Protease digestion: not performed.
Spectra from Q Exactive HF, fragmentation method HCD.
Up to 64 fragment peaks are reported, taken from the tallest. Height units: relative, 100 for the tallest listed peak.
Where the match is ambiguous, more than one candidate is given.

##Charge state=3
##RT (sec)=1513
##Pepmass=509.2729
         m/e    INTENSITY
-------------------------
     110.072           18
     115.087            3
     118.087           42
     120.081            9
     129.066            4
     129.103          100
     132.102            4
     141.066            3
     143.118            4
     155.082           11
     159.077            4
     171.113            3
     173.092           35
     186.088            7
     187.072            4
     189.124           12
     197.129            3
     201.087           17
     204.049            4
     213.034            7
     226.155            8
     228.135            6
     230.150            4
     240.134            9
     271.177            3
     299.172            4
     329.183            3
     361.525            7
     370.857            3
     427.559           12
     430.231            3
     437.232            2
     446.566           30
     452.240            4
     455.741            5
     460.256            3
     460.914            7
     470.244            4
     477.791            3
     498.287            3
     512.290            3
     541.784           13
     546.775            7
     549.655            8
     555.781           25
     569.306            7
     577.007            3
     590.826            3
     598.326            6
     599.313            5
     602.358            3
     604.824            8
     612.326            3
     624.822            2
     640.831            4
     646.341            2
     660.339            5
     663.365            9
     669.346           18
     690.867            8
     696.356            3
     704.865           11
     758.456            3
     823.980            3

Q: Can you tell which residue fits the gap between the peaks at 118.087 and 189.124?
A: The gap equals 71.037 and corresponds to alanine (A), which has a residue mass of 71.037.

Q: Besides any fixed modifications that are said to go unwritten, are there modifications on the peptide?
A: No, nothing to report.

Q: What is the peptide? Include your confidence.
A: AEKTKEQASHLGGAV
Certainty: 99%

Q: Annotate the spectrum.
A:
immonium H: 110.072
y1: 118.087
y2-H2O: 171.113
a2: 173.092
internal-GGA: 186.088
y2: 189.124
b2: 201.087
y3-H2O: 228.135
internal-LGGA: 299.172
b3: 329.183
b4: 430.231
b10-H2O²⁺: 546.775
b10²⁺: 555.781
y12²⁺: 599.313
b11²⁺: 612.326
b12²⁺: 640.831
b13-H2O²⁺: 660.339
y13²⁺: 663.365
b13²⁺: 669.346
b14-NH3²⁺: 696.356
b14²⁺: 704.865

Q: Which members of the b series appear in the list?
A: b2, b3, b4, b10, b11, b12, b13 and b14.

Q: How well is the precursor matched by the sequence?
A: The error is +4.7 ppm, given a calculated m/z of 509.2705.